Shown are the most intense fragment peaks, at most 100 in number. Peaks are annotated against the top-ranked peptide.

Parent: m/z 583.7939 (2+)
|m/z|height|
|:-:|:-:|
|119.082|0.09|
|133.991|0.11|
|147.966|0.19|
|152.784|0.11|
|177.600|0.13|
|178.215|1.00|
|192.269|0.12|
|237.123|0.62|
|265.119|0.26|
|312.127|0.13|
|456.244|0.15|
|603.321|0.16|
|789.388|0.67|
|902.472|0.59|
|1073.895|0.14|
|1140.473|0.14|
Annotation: 603.32: y4+; 789.39: y6+ +GE; 902.47: y7+ +L; 265.12: b2+ +TY; 237.12: a2+
Top candidate: TYLGEEGK(+114.04)R, probable, 90%
Modified residues: a diglycine remnant of ubiquitin on K8 | Precursor error: +0.4 ppm | Matched intensity: 50% | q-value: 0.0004 | Source protein: N-terminal Xaa-Pro-Lys N-methyltransferase 1 (NTMT1, Q9BV86) | Residues: 102-110 | Species: Homo sapiens | Residues whose order the peaks leave open: T1-Y2, G4-E5, E6-R9

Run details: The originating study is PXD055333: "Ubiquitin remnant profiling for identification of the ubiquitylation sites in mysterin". The sample derives from Homo sapiens. Recorded for this sample: strain: HEK293T; material: cells; genotype: mysterin RING finger and RZ finger mutant (H4014N/H4509A) overexpression; extract: K-ε-GG ubiquitin remnant peptide enrichment. Digestion: trypsin. Spectra from Orbitrap Fusion Lumos, fragmentation method HCD.